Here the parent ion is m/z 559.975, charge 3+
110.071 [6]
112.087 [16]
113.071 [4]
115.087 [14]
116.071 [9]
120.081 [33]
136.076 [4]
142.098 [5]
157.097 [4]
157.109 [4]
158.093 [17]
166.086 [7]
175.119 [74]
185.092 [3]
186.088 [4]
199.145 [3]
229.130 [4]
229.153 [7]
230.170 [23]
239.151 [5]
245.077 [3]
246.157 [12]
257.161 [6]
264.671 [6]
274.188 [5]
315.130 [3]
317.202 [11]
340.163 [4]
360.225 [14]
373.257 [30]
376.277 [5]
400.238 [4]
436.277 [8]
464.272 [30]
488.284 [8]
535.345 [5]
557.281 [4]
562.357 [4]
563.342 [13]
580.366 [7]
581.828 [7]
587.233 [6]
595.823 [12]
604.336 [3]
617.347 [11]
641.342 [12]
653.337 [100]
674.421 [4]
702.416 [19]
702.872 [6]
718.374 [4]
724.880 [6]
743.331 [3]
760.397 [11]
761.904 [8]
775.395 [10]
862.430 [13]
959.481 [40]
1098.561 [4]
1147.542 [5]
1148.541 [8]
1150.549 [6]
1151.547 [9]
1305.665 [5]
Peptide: (+229.16)-SFVRPSGTEDVVR
Certainty: near certain
Formula: C70[13C]4H121N20[15N]O23
Bond coverage: 11 of 12
Protein match: Phosphoacetylglucosamine mutase (nst, Q9VTZ4)
Protein positions: 495-507
Protein's organism: Drosophila melanogaster
Order not shown by the fragments: T8-E9
Peaks accounted for: y1 (175.119), y2 (274.188), y3 (373.257), y4 (488.284), y6 (718.374), y7 (775.395), y8 (862.430), y9 (959.481), b1 (317.202), b2 (464.272), b3 (563.342), b4²⁺ (360.225), b9²⁺ (595.823), b10 (1305.665), b10²⁺ (653.337), b11²⁺ (702.872), y1-H2O (157.109), y1-NH3 (158.093), y2-NH3 (257.161), y10-NH3 (1098.561), b4-NH3 (702.416), b5-NH3²⁺ (400.238), a2 (436.277), a3 (535.345), internal-PS-CO (157.097), internal-PS (185.092), internal-VV (199.145), internal-ED (245.077), internal-PSGTED (587.233), imm. R-NH3 (112.087), imm. F (120.081), intact tag (230.170)

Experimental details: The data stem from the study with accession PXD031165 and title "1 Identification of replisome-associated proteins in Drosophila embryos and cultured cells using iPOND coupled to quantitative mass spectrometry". Biological source: Drosophila melanogaster. Sample conditions: extract: iPOND streptavidin pull-down of EdU-labelled nascent chromatin; multiplexed conditions: EdU pulse and thymidine chase replicates. Protease for the digest: trypsin. Note that fragmentation was by HCD.